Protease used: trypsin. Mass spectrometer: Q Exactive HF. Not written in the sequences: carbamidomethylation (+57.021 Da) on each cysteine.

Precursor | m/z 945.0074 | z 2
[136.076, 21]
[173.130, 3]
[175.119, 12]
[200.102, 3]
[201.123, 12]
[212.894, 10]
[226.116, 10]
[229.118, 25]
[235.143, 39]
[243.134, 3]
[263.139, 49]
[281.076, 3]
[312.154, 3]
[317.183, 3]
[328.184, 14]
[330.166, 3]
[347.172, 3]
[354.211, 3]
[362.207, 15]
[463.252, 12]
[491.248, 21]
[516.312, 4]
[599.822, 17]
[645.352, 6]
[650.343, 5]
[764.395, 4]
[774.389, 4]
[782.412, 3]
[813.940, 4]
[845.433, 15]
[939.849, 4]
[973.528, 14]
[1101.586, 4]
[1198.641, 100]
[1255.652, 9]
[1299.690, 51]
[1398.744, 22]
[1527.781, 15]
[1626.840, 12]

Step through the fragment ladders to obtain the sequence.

The precursor appears at m/z 945.0074 with charge 2+; its neutral mass is 1888.000 Da.

The y ions, taken from the C-terminus, build up from water plus a proton (19.018):
y1 175.119: +156.101 = R
y 516.312: +341.193 = a stretch of undetermined residues
y 645.352: +129.040 = E
y 774.389: +129.037 = E
y 845.433: +71.044 = A
y 973.528: +128.095 = K
y 1101.586: +128.058 = Q
y 1198.641: +97.055 = P
y 1299.690: +101.049 = T
y 1398.744: +99.054 = V
y 1527.781: +129.037 = E
y 1626.840: +99.059 = V
Subtract the last y ion from the whole peptide (MH+): 262.17 = a stretch of undetermined residues

b series, read from the N-terminus, beginning at a proton (1.007):
b2 263.139: +262.132 = possibly V + Y (order not shown)
b3 362.207: +99.068 = V
b4 491.248: +129.041 = E

These steps get as far as <262.132>VEVTPQKAEE<341.193>R, leaving the gaps open.

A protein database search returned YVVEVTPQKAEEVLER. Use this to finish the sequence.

YV accounts for the 262.132 gap (calc. 262.132).
VLE accounts for the 341.193 gap (calc. 341.195).
Its calculated mass is 1887.994 Da, and the precursor gives 1888.000.

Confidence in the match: 99%
Assignments:
ion	m/z
imm Y	136.076
internal VT-CO	173.130
y(1)	175.119
internal VT	201.123
internal PQ	226.116
internal VE	229.118
a(2)	235.143
internal LE	243.134
b(2)	263.139
internal EVT-H2O	312.154
internal VVE	328.184
internal EVT	330.166
internal PQK	354.211
b(3)	362.207
a(4)	463.252
b(4)	491.248
y(4)	516.312
y(10)²⁺	599.822
y(5)	645.352
y(11)²⁺	650.343
y(13)²⁺	764.395
y(6)	774.389
y(14)²⁺	813.940
y(7)	845.433
y(8)	973.528
y(9)	1101.586
y(10)	1198.641
y(11)	1299.690
y(12)	1398.744
y(13)	1527.781
y(14)	1626.840